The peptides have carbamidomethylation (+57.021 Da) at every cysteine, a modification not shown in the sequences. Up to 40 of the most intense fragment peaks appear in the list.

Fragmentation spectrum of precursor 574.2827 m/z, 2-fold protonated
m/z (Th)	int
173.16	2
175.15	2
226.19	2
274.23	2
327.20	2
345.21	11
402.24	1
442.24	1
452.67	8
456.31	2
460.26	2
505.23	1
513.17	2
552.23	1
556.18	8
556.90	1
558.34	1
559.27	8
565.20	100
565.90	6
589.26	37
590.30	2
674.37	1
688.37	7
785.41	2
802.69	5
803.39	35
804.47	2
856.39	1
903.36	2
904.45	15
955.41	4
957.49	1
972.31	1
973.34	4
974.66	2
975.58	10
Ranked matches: {"ATATN[Deamidated]VDEAVR": 0.98}
Formula: C46H78N14O20
Calculated mass: 1146.5517 Da
Precursor error: -0.7 ppm
Matched intensity: 88%
Cleavages seen: 8 of 10
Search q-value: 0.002
Neutral mass: 1146.551 Da
Fragment ions:
* 175.15 = y1
* 274.23 = y2
* 589.26 = y5
* 688.37 = y6
* 803.39 = y7
* 904.45 = y8
* 452.67 = y8^2
* 975.58 = y9
* 173.16 = b2
* 460.26 = b5
* 559.27 = b6
* 674.37 = b7
* 973.34 = b10
* 957.49 = y9-H2O
* 226.19 = b3-H2O
* 442.24 = b5-H2O
* 856.39 = b9-H2O
* 955.41 = b10-H2O
* 345.21 = b4 or y3
* 565.20 = precursor-H2O^2
* 590.30 = y5+i
* 804.47 = y7+i

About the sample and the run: Sample from Arabidopsis thaliana. Proteolytic enzyme: trypsin. Acquisition details: instrument LTQ Orbitrap, fragmentation CID. Fragment tolerance: 0.5 m/z.